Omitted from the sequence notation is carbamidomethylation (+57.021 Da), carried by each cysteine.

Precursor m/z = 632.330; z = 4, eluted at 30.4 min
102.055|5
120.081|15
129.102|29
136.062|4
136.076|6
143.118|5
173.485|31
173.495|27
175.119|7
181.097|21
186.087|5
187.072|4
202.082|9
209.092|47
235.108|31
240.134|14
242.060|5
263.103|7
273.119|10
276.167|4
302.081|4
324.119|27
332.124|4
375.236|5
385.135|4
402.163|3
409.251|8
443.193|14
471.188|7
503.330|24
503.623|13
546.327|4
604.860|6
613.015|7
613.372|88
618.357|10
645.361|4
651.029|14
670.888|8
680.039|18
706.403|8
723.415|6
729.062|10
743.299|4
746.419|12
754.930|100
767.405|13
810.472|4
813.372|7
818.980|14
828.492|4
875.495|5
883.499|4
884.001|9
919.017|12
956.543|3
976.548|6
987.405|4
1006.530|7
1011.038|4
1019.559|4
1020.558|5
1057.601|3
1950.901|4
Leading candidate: EPDFSNAEKPADIRQPIDKVTR (confident)
Molecular formula: C109H176N32O37
Theoretical neutral mass: 2525.2874 Da
Share of listed intensity explained: 71%
Bonds covered: 17 of 21
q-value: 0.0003
Order taken from the database: E1-P2, I13-Q15, P16-I17
Fragment matches:
y13++	754.930
y10++	613.372
b2-H2O	209.092
FS internal	235.108
b3-H2O	324.119
y4	503.330
y18+++	680.039
imm F	120.081
y14++	818.980
y17+++	651.029
y20+++	767.405
y13+++	503.623
y16++	919.017
y13-NH3++	746.419
SNA internal	273.119
y19+++	729.062
y5	618.357
SN internal	202.082
y12++	706.403
y11++	670.888
y10+++	409.251
b4-H2O	471.188
y16+++	613.015
DF internal	263.103
y1	175.119
y10-NH3++	604.860
NA internal	186.087
y3	375.236
a1	102.055
y18-NH3++	1011.038
b7-H2O	743.299
y2	276.167
y15++	883.499
y7	828.492
y14+++	546.327
AD internal	187.072
y18++	1019.559
SNAE internal	402.163

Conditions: Proteins were subjected to digestion with trypsin. Measured on Orbitrap Fusion (HCD).